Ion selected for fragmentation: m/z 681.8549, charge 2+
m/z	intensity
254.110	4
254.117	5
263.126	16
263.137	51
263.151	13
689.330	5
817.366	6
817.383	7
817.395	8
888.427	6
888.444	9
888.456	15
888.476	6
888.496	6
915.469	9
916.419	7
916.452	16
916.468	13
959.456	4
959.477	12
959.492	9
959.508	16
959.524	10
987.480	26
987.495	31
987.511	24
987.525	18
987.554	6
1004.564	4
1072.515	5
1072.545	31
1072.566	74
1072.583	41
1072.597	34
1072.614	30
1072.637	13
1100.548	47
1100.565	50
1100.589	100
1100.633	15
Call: [+42.0106]-ASASSSRAGVALPF
How sure: 0.90
Alternative assignments: nothing close
Mods: acetylation on the N-terminus
Molecular formula: C59H95N17O20
Monoisotopic mass: 1361.6939 Da
Precursor mass error: +1.0 ppm
Bonds covered: 6 of 13
Protein: NEDD4-like E3 ubiquitin-protein ligase WWP2 (WWP2, O00308)
Position in protein: 2-15
Neutral mass: 1361.695 Da
Order not shown by the fragments: A1-S4, S5-R7, A8-G9, P13-F14
Fragment matches: y2 263.137; b12 1100.565; a12 1072.583; b11 987.480; y10-NH3 987.525; b10 916.452; a10 888.456; a11 959.492; b9 817.383; b7 689.330; b3-H2O 254.117; y10 1004.564

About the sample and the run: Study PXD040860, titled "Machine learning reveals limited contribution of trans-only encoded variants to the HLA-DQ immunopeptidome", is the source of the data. Derived from Homo sapiens. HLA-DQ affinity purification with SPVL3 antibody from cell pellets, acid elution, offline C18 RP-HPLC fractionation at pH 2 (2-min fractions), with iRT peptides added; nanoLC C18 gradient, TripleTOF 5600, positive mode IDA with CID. No protease step here; the peptides were measured undigested. Acquired on TripleTOF 5600.